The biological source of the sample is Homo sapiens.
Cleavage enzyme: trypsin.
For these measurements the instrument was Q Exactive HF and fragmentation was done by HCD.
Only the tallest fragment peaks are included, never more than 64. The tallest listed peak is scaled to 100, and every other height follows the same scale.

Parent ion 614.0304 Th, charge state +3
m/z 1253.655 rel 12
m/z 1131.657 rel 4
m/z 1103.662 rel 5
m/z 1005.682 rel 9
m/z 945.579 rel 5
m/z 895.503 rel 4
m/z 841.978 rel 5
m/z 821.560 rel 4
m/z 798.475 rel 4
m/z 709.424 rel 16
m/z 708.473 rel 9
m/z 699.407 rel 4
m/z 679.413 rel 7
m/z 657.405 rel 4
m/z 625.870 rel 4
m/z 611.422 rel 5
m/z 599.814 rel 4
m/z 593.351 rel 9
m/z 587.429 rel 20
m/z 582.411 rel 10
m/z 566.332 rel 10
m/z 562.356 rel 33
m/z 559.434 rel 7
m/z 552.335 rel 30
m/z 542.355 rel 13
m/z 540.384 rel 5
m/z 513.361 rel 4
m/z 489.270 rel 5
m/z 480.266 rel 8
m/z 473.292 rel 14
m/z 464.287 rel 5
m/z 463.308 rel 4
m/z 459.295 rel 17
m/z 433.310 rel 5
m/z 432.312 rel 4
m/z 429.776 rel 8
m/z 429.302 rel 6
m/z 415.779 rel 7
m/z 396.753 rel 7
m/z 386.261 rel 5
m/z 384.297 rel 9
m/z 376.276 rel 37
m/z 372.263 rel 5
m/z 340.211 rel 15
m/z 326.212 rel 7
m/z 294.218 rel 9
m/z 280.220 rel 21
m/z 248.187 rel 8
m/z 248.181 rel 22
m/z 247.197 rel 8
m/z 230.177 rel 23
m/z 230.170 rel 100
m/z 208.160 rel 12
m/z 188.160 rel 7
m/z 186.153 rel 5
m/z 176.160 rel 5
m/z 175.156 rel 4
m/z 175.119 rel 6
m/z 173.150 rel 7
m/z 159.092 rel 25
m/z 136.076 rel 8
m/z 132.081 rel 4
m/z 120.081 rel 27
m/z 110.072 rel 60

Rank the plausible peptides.
#1 [+229.1629]-K[+229.1629]PSSSWFWK[+229.1629] (0.99)

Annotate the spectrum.
376.276 (y1), 562.356 (y2), 709.424 (y3), 895.503 (y4), 1253.655 (y8), 587.429 (b1), 294.218 (b1++), 386.261 (b3++), 429.776 (b4++), 945.579 (b5), 473.292 (b5++), 1131.657 (b6), 566.332 (b6++), 464.287 (b5-H2O++), 559.434 (a1), 1103.662 (a6), 120.081 (imm F), 159.092 (imm W), 230.170 (cleaved tag)

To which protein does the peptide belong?
Gasdermin-D (GSDMD, P57764), residues 43 to 51.

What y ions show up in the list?
y1, y2, y3, y4 and y8.

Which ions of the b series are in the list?
b1, b3, b4, b5 and b6.

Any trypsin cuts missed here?
No site was missed.